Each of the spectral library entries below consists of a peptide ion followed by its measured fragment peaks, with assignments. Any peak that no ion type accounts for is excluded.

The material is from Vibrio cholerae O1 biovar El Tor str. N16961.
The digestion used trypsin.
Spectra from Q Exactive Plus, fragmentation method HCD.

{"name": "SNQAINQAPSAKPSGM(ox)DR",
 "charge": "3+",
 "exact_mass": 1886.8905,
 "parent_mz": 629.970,
 "ms2": [[101.071, 0.407, "imm Q"], [175.118, 0.176, "y1"], [185.055, 0.156, "b2-NH3"], [200.102, 0.141, "int(QA)"], [202.081, 0.406, "b2"], [243.108, 0.421, "int(NQ)"], [313.112, 0.312, "b3-NH3"], [314.145, 0.252, "int(NQA)"], [330.139, 0.353, "b3"], [384.148, 0.237, "b4-NH3"], [384.221, 0.184, "int(PSAK)"], [401.176, 0.433, "b4"], [427.228, 0.166, "int(NQAI)"], [499.257, 0.120, "y10-CH4SO²⁺"], [531.254, 0.524, "y10²⁺"], [566.772, 0.377, "y11²⁺"], [614.287, 0.321, "y6-CH4SO"], [622.290, 0.144, "y12-NH3²⁺"], [655.823, 0.186, "y13-CH4SO²⁺"], [678.284, 1.000, "y6"], [687.822, 0.580, "y13²⁺"], [712.365, 0.154, "y14-CH4SO²⁺"], [744.364, 0.466, "y14²⁺"], [747.881, 0.121, "y15-CH4SO²⁺"], [779.881, 0.438, "y15²⁺"], [806.379, 0.139, "y7"], [835.403, 0.128, "y16-NH3²⁺"], [997.500, 0.489, "y10-CH4SO"], [1061.500, 0.951, "y10"], [1132.537, 0.173, "y11"]]}
Probability correct: 99%

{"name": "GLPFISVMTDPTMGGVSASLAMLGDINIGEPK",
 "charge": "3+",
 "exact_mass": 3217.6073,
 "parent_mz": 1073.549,
 "ms2": [[129.102, 0.071, "y1-H2O"], [147.112, 0.069, "y1"], [217.133, 0.101, "int(PF-CO)"], [226.154, 0.094, "y2-H2O"], [244.165, 0.649, "y2"], [245.128, 0.157, "int(PF)"], [355.196, 0.178, "y3-H2O"], [358.211, 0.201, "int(LPF)"], [373.208, 0.089, "y3"], [415.233, 0.145, "b4"], [430.228, 0.312, "y4"], [500.322, 0.106, "a5"], [528.317, 0.305, "b5"], [615.350, 0.085, "b6"], [657.354, 0.169, "y6"], [696.406, 0.167, "b7-H2O"], [714.422, 0.138, "b7"], [845.461, 0.107, "b8"], [885.470, 0.217, "y8"], [942.486, 1.000, "y9"], [946.503, 0.069, "b9"], [1055.569, 0.298, "y10"], [1061.528, 0.136, "b10"], [1186.610, 0.340, "y11"], [1257.648, 0.280, "y12"], [1390.668, 0.059, "b13"], [1457.771, 0.060, "y14"], [1504.710, 0.056, "b15"]]}
Probability correct: 99%